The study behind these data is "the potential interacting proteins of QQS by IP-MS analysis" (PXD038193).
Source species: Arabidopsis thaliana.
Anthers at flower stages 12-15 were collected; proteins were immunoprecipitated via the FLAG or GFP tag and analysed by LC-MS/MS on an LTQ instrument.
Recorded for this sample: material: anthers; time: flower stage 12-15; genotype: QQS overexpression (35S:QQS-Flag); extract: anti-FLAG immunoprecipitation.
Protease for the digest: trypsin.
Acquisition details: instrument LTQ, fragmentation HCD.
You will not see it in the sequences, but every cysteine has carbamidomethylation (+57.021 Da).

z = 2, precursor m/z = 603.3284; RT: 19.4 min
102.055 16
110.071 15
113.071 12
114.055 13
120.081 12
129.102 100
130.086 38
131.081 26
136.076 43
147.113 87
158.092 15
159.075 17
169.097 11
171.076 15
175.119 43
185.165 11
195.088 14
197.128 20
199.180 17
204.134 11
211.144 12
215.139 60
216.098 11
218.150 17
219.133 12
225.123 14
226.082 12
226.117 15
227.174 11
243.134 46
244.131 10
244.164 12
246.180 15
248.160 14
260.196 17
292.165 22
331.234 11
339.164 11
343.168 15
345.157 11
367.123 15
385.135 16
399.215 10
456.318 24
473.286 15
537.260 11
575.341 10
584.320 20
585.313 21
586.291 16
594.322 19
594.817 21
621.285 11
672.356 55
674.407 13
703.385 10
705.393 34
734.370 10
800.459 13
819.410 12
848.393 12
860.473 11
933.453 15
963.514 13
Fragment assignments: 102.055 (a1+), 129.102 (y1-H2O+), 130.086 (y1-NH3+), 136.076 (Imm-Y), 147.113 (y1+), 215.139 (a2+), 218.150 (y2+), 225.123 (b2-H2O+), 243.134 (b2+), 331.234 (y3+), 594.322 (precursor-H2O++), 672.356 (y6+), 800.459 (y7+), 963.514 (y8+)
Interpretation: ELYKPEDLAK (prob. 0.90)
PTMs: none; Calculated mass: 1204.6340 Da; Precursor error: +6.9 ppm; Intensity explained: 41%; Cleavages seen: 6 of 9; Order taken from the database: E1-L2, P5-D7